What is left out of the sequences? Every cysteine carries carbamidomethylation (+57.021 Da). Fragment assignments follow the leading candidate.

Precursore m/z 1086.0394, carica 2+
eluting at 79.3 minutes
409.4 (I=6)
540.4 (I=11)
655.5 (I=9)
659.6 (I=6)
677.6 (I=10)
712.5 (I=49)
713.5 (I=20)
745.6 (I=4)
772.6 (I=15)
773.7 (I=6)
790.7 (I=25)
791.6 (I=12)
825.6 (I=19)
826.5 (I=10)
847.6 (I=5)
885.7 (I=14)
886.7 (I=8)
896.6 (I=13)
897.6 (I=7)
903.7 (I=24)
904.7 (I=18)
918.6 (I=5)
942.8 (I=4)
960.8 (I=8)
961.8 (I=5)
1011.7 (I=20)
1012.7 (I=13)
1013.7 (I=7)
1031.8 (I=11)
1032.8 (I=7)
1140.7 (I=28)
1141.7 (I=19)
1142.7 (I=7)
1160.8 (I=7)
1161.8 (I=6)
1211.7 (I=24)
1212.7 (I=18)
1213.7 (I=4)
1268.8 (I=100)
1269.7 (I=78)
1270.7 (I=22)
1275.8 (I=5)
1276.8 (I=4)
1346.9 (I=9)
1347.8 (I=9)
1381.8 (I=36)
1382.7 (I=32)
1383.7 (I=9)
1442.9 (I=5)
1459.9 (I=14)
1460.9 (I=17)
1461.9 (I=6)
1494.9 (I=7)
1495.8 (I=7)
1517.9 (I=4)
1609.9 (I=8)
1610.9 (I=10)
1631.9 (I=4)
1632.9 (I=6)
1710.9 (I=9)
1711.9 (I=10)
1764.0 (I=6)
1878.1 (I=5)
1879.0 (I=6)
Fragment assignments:
ion	m/z
y3	409.4
y4	540.4
y5	655.5
y6	712.5
y7	825.6
y8	896.6
y9	1011.7
y10	1140.7
y11	1211.7
y12	1268.8
y13	1381.8
y14	1494.9
y15	1609.9
y16	1710.9
b6	677.6
b7	790.7
b8	903.7
b9	960.8
b10	1031.8
b11	1160.8
b12	1275.8
b13	1346.9
b14	1459.9
b16	1631.9
b6-H2O	659.6
b7-H2O	772.6
b8-H2O	885.7
b9-H2O	942.8
b14-NH3	1442.9
y6+i	713.5
b7-H2O+i	773.7
b7+i	791.6
y7+i	826.5
y8+i	897.6
b8+i	904.7
b9+i	961.8
y9+i	1012.7
b10+i	1032.8
y10+i	1141.7
b11+i	1161.8
y11+i	1212.7
y12+i	1269.7
b12+i	1276.8
b13+i	1347.8
y13+i	1382.7
y14+i	1495.8
y16+i	1711.9
Peptide: YLALTDILGAEDALGDMDFK
Reliability: secure, 99%
Modified residues: none
Theoretical neutral mass: 2170.0504 Da
Intensity explained: 86%
Bond coverage: 14 of 19
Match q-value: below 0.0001
Neutral mass: 2170.064 Da

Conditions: Species sampled: Cutibacterium granulosum DSM 20700. Proteolysis was carried out with trypsin. Acquisition: CID on Orbitrap Fusion Lumos. Expect fragment mass errors of up to 0.5 m/z.